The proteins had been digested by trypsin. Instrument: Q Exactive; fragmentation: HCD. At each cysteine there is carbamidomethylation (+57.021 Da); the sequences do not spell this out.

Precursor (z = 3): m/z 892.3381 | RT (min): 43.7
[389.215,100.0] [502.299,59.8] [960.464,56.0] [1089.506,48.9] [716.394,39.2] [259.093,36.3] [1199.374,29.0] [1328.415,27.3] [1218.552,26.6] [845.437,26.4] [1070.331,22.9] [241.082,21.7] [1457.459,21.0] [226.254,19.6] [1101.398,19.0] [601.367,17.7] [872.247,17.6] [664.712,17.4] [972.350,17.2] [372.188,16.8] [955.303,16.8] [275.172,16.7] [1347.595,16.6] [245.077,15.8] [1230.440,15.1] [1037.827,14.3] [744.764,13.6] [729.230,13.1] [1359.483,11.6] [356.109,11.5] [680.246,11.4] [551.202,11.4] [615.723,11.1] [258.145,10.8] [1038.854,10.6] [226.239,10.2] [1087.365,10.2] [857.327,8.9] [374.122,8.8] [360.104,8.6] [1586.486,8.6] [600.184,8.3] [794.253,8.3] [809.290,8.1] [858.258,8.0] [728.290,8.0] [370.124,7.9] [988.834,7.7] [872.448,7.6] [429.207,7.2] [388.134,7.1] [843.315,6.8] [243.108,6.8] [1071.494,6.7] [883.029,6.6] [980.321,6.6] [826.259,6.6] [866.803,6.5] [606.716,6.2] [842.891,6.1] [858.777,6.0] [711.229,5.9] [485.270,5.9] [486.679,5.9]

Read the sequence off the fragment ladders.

Precursor (3+) at m/z 892.3381: neutral mass 2673.992 Da.

The y series goes from the C-terminus, and its starting value is water plus a proton (19.018):
y2 275.172: +256.154 = a gap, perhaps K + Q
y3 389.215: +114.043 = N
y4 502.299: +113.084 = L/I
y5 601.367: +99.068 = V
y6 716.394: +115.027 = D
y7 845.437: +129.043 = E
y8 960.464: +115.027 = D
y9 1089.506: +129.042 = E
y10 1218.552: +129.046 = E
y11 1347.595: +129.043 = E
Last y -> MH+ (whole peptide): 1327.40 = unidentified residues

b ions read from the N-terminal end; the starting point is a proton (1.007):
b? 429.207: +428.200 = unidentified residues
b? 711.229: +282.022 = unidentified residues
b? 826.259: +115.030 = D
b? 955.303: +129.044 = E
b? 1070.331: +115.028 = D
b? 1199.374: +129.043 = E
b? 1328.415: +129.041 = E
b? 1457.459: +129.044 = E

Result: [gap 428.200][gap 282.022]DEDEEEEEDEDVLN[gap 256.154], incomplete where a mass is shown. L is written for L/I.

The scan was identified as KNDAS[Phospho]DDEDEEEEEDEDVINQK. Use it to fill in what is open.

428.200: KNDA, 428.202 by calculation
282.022: S[Phospho]D, 282.025 by calculation
256.154: QK, 256.154 by calculation
Peptide mass: 2673.993 Da (calculated).

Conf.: 0.99
Ion assignments:
275.172  y2 +QK
389.215  y3 +N
502.299  y4 +I
601.367  y5 +V
716.394  y6 +D
845.437  y7 +E
960.464  y8 +D
1089.506  y9 +E
1218.552  y10 +E
1347.595  y11 +E
429.207  b4
711.229  b6 +S[Phospho]D
826.259  b7 +D
955.303  b8 +E
1070.331  b9 +D
1199.374  b10 +E
600.184  b10²⁺
1328.415  b11 +E
664.712  b11²⁺
1457.459  b12 +E
729.230  b12²⁺
980.321  b16²⁺
1037.827  b17²⁺ +D
1087.365  b18²⁺ +V
258.145  y2-NH3
372.188  y3-NH3
485.270  y4-NH3
1071.494  y9-H2O
728.290  b7-H3PO4
857.327  b8-H3PO4
972.350  b9-H3PO4
486.679  b9-H3PO4²⁺
1101.398  b10-H3PO4
551.202  b10-H3PO4²⁺
1230.440  b11-H3PO4
615.723  b11-H3PO4²⁺
1359.483  b12-H3PO4
680.246  b12-H3PO4²⁺
744.764  b13-H3PO4²⁺
809.290  b14-H3PO4²⁺
866.803  b15-H3PO4²⁺
988.834  b17-H3PO4²⁺
241.082  int. EE-H2O
243.108  int. NQ
245.077  int. DE
259.093  int. EE
356.109  int. EDE-H2O
360.104  int. DDE
370.124  int. EEE-H2O
374.122  int. EDE
388.134  int. EEE